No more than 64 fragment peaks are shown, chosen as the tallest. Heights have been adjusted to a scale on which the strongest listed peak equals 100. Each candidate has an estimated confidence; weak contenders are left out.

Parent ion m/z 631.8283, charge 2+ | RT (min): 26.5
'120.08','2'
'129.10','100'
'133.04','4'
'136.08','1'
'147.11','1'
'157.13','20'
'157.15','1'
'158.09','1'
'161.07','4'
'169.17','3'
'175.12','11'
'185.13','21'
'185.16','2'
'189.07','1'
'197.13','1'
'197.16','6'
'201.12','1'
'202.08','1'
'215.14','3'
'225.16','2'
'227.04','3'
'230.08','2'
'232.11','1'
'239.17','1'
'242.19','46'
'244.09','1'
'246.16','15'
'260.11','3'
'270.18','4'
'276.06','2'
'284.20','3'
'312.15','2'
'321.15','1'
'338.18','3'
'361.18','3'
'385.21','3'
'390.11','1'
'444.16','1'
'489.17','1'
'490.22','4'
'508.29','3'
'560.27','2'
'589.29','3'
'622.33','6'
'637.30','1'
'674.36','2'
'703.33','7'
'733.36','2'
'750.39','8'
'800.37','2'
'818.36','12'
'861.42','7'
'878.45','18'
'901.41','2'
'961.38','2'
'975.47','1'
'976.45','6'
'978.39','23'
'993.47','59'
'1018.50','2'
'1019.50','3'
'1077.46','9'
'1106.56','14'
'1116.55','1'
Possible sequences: {"(+57.02)-VIDQQNGLYR": 0.80, "something unlisted": 0.20}
Measured neutral mass: 1261.642 Da
Ions assigned:
- y1, 175.12
- y2, 338.18
- y4, 508.29
- y5, 622.33
- y6, 750.39
- y7, 878.45
- y8, 993.47
- y9, 1106.56
- b2, 270.18
- b3, 385.21
- y1-NH3, 158.09
- y2-NH3, 321.15
- y6-NH3, 733.36
- y7-NH3, 861.42
- y8-H2O, 975.47
- y8-NH3, 976.45
- a1, 129.10
- a2, 242.19
- internal DQ, 244.09
- imm. Y, 136.08

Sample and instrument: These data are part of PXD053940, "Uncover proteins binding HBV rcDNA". The sample derives from Homo sapiens. Sample details: strain: HepG2-NTCP-K7; material: cell extract; time: 5 min; extract: streptavidin bead pull-down, urea elution. The proteins underwent trypsin digestion. Fragment spectra were generated by HCD and measured on Orbitrap Exploris 480.